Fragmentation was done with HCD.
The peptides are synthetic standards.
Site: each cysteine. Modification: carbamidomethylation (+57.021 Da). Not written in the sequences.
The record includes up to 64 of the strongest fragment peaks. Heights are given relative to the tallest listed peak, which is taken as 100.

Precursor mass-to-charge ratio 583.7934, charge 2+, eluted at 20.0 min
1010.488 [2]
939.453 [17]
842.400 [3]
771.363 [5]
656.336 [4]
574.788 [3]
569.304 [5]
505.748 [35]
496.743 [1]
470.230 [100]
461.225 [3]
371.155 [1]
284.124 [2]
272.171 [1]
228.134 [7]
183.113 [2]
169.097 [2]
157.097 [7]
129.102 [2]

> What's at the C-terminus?
Arginine [R].

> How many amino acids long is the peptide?
It has 12 residues.

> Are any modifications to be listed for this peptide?
None.

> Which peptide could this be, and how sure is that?
GVAPADSPEAPR (prob. 0.99)

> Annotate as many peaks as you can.
129.102 a2; 157.097 b2; 169.097 int. AP; 228.134 b3; 272.171 y2; 284.124 int. PAD; 371.155 int. PADS; 461.225 y9-H2O++; 470.230 y9++; 496.743 y10-H2O++; 505.748 y10++; 569.304 y5; 574.788 precursor-H2O++; 656.336 y6; 771.363 y7; 842.400 y8; 939.453 y9; 1010.488 y10

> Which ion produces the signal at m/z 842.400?
What appears at m/z 842.400 is y8, namely the last 8 residues (ADSPEAPR), charge 1+.

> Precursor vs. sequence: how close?
The m/z calculates to 583.7937, so the error is -0.4 ppm.

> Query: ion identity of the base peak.
m/z: 470.230 | Ion: y9++ | Description: the last 9 residues (PADSPEAPR), charge 2+

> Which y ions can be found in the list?
y2, y5, y6, y7, y8, y9 and y10.